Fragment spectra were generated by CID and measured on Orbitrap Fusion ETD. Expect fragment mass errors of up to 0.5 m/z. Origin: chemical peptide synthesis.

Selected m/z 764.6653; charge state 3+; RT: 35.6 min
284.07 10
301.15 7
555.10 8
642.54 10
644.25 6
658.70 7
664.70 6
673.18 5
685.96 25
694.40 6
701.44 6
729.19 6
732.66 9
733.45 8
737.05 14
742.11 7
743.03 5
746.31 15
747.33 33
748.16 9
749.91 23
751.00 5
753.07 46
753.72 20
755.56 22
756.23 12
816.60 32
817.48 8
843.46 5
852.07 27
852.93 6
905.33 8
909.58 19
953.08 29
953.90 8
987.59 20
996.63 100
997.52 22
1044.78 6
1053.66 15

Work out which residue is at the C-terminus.
R = arginine.

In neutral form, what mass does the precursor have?
M = (m/z − 1.00728) × 3 = 2290.974 Da.

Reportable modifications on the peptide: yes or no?
Yes, namely carbamidomethylation on C10.

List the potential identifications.
#1 WNSSDANFSC[+57.0215]YHESVLGYR | 0.99

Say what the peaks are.
* 996.63 = y17^2
* 747.33 = a7
* 816.60 = y13^2
* 953.08 = y16^2
* 852.07 = y14^2
* 685.96 = y11^2
* 987.59 = y17-18^2
* 909.58 = y15^2
* 1053.66 = y18^2
* 642.54 = y10^2
* 284.07 = b2-17
* 905.33 = b8-17
* 301.15 = b2
* 644.25 = b6-17
* 694.40 = y6
* 664.70 = y17^3

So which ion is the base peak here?
The ion observed at m/z 996.63 is y17^2. It represents the last 17 residues (SSDANFSCYHESVLGYR), charge 2+.